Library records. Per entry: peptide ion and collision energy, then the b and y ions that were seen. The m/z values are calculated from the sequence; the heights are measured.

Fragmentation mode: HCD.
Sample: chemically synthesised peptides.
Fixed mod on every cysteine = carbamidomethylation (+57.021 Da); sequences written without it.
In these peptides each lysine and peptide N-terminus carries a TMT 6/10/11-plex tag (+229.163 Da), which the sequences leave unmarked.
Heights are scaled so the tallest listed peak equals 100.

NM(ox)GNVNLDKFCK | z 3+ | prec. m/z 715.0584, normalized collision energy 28
344.213 10 b1+
376.276 8 y1+
491.249 3 b2+
520.820 100 y4++
536.306 7 y2+
578.333 7 y5++
634.875 5 y6++
662.313 3 b4+
683.375 14 y3+
691.897 5 y7++
730.900 7 b9++
741.431 3 y8++
761.381 2 b5+
798.453 3 y9++
804.434 3 b10++
826.963 8 y10++
875.424 3 b6+
900.481 3 y11++
1103.535 9 b8+
1155.660 1 y5+

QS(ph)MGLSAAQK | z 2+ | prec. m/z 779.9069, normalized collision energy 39
358.229 77 b1+
376.276 100 y1+
504.334 44 y2+
575.371 40 y3+
646.409 24 y4+
733.441 29 y5+
846.525 10 y6+
903.546 16 y7+

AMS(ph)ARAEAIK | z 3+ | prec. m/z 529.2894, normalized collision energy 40
301.207 22 b1+
376.276 100 y1+
413.696 2 b5++
432.248 15 b2+
458.793 10 y6++
489.360 51 y2+
494.311 59 y7++
560.397 54 y3+
689.440 16 y4+
760.477 27 y5+

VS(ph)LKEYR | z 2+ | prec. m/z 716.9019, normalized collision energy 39
175.119 50 y1+
329.239 36 b1+
338.182 100 y2+
412.745 2 y4++
467.225 8 y3+
469.287 6 y5++
483.793 1 b4++
496.237 1 b2+
824.483 5 y4+
937.567 8 y5+